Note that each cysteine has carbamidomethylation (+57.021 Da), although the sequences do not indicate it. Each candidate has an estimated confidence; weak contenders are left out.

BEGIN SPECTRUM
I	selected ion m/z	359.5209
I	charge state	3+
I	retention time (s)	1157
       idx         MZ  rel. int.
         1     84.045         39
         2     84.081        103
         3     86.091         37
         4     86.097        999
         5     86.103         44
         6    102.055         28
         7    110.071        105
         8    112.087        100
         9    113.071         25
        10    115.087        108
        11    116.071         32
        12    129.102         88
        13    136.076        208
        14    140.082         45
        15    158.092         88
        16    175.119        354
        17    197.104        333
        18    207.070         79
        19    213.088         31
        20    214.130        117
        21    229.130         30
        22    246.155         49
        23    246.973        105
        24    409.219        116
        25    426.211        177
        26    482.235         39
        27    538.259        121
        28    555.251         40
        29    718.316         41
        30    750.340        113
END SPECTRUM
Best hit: LGRPDEYAR [0.99]
Calculated mass: 1075.5411 Da
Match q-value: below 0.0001
Order taken from the database: G2-R3, P4-D5
Explained peaks: 84.045 immonium E-H2O, 86.097 immonium L/I, 102.055 immonium E, 112.087 immonium R-NH3, 136.076 immonium Y, 158.092 y1-NH3, 175.119 y1, 213.088 int PD, 214.130 int GR, 229.130 y2-NH3, 246.155 y2, 409.219 y3, 426.211 int GRPD, 482.235 y8^2, 538.259 y4, 750.340 y6

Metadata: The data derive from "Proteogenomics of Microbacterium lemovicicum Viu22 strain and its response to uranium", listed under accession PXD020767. The sample derives from Microbacterium sp. LEw-1055. Recorded for this sample: strain: Viu22. Proteolysis was carried out with trypsin. MS used: Q Exactive HF.